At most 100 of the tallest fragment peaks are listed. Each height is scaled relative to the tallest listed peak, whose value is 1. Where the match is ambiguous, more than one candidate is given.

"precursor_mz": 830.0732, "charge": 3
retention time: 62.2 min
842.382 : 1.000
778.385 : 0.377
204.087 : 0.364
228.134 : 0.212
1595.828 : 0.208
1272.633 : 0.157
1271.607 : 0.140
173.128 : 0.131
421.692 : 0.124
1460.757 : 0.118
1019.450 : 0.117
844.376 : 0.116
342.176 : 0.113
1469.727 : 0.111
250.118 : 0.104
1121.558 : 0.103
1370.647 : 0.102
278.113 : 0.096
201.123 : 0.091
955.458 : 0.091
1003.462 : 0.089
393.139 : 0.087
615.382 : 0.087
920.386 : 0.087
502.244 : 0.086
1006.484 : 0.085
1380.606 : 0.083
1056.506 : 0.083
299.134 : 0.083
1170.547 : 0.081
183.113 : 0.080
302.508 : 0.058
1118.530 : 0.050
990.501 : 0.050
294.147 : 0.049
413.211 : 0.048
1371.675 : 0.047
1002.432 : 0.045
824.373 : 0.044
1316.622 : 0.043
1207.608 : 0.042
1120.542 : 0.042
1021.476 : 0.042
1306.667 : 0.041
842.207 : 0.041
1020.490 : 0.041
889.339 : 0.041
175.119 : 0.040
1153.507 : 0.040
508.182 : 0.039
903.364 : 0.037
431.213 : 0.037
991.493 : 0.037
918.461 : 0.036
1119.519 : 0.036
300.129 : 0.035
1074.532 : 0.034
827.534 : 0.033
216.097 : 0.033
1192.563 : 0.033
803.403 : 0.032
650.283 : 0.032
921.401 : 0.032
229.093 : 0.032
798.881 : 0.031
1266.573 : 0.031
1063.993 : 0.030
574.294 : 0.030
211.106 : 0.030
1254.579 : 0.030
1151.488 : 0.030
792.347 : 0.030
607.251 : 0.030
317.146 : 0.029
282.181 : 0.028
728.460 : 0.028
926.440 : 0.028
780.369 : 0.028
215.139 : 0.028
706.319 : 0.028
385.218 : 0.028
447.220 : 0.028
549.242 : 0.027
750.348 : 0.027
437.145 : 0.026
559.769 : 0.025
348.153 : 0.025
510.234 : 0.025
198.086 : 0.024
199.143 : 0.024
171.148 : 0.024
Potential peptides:
1. INNAC(+57.02)FEAVVVTNTIPQDAHM(+15.99)K - secure
Molecular formula: C106H170N30O35S2; Theoretical neutral mass: 2487.1886 Da; Precursor error: +3.7 ppm; Intensity explained: 52%; Neutral mass: 2487.198 Da
Fragment matches:
  171.148 VV-CO internal
  173.128 VT-CO internal
  183.113 VT-H2O internal
  198.086 TN-H2O internal
  199.143 VV internal
  201.123 VT internal
  211.106 b2-NH3
  215.139 TI internal
  216.097 TN internal
  228.134 b2
  229.093 NN internal
  294.147 y2
  299.134 TNT-H2O internal
  300.129 y5-H2O++
  317.146 TNT internal
  342.176 b3
  348.153 FEA internal
  385.218 a4
  413.211 b4
  421.692 y7++
  431.213 y3
  437.145 C(+57.02)FE internal
  447.220 FEAV internal
  502.244 y4
  508.182 AC(+57.02)FE internal
  549.242 PQDAH internal
  824.373 y7-H2O
  842.382 y7
  903.364 b8-NH3
  920.386 b8
  955.458 y8
  1002.432 b9-NH3
  1019.450 b9
  1056.506 y9
  1118.530 b10
  1153.507 y10-NH3
  1170.547 y10
  1254.579 y11-NH3
  1271.607 y11
  1306.667 y12-CH4SO
  1370.647 y12
  1469.727 y13

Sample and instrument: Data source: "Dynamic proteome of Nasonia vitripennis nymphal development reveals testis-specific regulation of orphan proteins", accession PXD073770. Source organism: Nasonia vitripennis. Proteins were digested with trypsin. MS/MS acquired on Q Exactive HF.